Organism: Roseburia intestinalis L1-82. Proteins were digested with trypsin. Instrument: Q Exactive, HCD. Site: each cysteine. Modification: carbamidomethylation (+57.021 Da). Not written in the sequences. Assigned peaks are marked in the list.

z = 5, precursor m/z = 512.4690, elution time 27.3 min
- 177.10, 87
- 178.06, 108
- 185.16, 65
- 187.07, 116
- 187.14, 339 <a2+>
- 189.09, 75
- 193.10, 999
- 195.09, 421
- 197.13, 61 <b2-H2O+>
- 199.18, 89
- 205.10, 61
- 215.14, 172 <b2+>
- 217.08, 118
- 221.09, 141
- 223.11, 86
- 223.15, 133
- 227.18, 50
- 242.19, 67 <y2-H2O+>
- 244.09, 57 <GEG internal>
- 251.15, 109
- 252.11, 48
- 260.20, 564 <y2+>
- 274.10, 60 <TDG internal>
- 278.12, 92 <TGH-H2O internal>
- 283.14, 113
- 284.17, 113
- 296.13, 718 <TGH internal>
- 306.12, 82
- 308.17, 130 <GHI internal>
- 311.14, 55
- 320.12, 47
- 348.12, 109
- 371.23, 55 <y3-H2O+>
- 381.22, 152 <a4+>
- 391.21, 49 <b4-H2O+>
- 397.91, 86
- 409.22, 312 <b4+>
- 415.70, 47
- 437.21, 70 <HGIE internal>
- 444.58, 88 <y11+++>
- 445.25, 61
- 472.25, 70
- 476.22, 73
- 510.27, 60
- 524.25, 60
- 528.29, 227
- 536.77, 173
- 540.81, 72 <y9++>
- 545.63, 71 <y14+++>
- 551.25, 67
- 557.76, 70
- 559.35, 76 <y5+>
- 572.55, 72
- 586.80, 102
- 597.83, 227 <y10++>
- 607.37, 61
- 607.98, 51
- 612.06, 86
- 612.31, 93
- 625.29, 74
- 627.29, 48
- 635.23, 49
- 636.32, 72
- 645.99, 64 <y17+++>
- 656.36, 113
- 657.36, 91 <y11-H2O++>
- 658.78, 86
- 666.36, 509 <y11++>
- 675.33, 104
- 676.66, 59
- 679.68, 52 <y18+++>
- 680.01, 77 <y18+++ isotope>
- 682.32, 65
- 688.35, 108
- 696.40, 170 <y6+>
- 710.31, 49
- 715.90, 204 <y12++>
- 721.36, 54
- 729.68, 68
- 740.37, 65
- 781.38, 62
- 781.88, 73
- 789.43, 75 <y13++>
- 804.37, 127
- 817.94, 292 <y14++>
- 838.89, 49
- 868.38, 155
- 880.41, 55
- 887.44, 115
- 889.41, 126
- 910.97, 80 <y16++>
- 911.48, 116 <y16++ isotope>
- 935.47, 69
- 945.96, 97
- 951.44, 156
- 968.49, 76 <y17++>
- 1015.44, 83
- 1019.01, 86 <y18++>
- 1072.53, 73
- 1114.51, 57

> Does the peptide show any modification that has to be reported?
No, none.

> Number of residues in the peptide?
23 amino acid residues.

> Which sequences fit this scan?
LTGHITDGEGFVHNLRDHGIEIK [99%]

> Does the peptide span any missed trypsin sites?
The sequence shows 1: after R16.

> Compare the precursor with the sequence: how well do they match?
Theory gives m/z 512.4680; the error is then +1.9 ppm.

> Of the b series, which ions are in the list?
b2 and b4.

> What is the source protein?
Shikimate dehydrogenase (NADP(+)) (aroE_1, A0A173VUY0), residues 103 to 125 (shared; other genes: 1).